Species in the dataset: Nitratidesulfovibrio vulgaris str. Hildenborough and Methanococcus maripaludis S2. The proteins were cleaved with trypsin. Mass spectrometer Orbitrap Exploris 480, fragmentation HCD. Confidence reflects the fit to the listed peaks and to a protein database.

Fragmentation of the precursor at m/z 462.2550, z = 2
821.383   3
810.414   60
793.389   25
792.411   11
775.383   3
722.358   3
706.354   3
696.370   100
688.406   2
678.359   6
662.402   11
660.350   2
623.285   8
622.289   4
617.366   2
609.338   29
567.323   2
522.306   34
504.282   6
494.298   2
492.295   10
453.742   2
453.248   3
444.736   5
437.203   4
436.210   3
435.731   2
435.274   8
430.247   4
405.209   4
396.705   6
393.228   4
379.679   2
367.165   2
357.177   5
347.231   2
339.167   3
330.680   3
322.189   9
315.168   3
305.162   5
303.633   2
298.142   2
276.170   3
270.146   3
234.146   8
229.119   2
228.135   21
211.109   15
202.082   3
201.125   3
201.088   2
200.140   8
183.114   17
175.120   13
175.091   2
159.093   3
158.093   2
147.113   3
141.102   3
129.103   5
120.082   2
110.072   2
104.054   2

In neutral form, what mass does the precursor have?
922.495 Da, from (m/z − 1.00728) × 2.

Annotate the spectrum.
m/z 175.120: y1 +R
m/z 322.189: y2 +F
m/z 435.274: y3 +L
m/z 522.306: y4 +S
m/z 609.338: y5 +S
m/z 696.370: y6 +S
m/z 810.414: y7 +N
m/z 228.135: b2 +LN
m/z 315.168: b3 +S
m/z 158.093: y1-NH3
m/z 305.162: y2-NH3
m/z 678.359: y6-H2O
m/z 792.411: y7-H2O
m/z 793.389: y7-NH3
m/z 396.705: y7-H2O++
m/z 211.109: b2-NH3
m/z 298.142: b3-NH3
m/z 200.140: a2
m/z 453.248: prec-H2O++
m/z 453.742: prec-NH3++
m/z 183.114: internal SL-H2O
m/z 201.125: internal SL
m/z 202.082: internal NS
m/z 120.082: imm. F

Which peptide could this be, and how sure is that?
LNSSSLFR (0.99)
Likely co-fragmented peptide: INKDVEALVETR, charge 3, m/z 462.93; its peaks: y2 276.170, y3 405.209, y4 504.282, y5 617.366, y6 688.406